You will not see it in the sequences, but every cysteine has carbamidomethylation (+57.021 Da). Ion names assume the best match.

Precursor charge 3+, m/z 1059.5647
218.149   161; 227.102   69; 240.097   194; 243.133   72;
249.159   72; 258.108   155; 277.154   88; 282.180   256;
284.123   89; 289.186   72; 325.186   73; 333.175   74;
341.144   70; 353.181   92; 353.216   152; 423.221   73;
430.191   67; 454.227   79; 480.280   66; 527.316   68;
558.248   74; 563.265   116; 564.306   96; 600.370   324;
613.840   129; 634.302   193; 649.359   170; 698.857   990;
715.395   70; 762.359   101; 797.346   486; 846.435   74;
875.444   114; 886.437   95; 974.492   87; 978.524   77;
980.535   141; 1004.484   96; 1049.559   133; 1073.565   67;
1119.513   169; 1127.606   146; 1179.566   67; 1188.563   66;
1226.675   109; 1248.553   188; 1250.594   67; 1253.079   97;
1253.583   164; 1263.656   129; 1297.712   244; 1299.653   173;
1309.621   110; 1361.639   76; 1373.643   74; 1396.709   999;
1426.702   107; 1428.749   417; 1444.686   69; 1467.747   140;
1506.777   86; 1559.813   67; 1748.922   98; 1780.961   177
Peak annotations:
y2: 218.149
internal-PE: 227.102
internal-LE: 243.133
internal-PAL: 282.180
y3: 289.186
internal-PNL: 325.186
internal-PALA: 353.216
internal-PPEV: 423.221
internal-PNLE: 454.227
b5: 527.316
b10++: 564.306
y6: 600.370
b11++: 613.840
b12++: 649.359
y13++: 698.857
y7: 715.395
y8: 846.435
y9: 974.492
b9: 980.535
y10: 1073.565
b10: 1127.606
b11: 1226.675
b12: 1297.712
y12: 1299.653
y13: 1396.709
b13: 1428.749
y14: 1467.747
b29-H2O++: 1506.777
y17: 1748.922
b17: 1780.961
Sequence: KLIGDPNLEFVAMPALAPPEVQMDPTLAAK (confident)
Modifications: none | Formula: C144H234N34O42S2 | Calculated mass: 3175.6661 Da | Bond coverage: 16 of 29 | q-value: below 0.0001 | Protein: GTP-binding nuclear protein Ran (RAN, A0A671V8D0) | Position in protein: 183-212 | Organism: Sparus aurata
Likely also present: ATEQQLEEMRVQLEELEDELQATEDAK (3+, m/z 1059.17): y3 333.175, b4 430.191, b5 558.248, y5 563.265, y6 634.302, y7 762.359, y8 875.444, y9 1004.484, y10 1119.513, y11 1248.553, y12 1361.639

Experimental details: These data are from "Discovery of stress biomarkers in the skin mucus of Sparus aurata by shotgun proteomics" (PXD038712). Species sampled: Sparus aurata. Recorded for this sample: material: skin mucus; treatment: hypoxia. For digestion, trypsin was used. Instrument used: Q Exactive.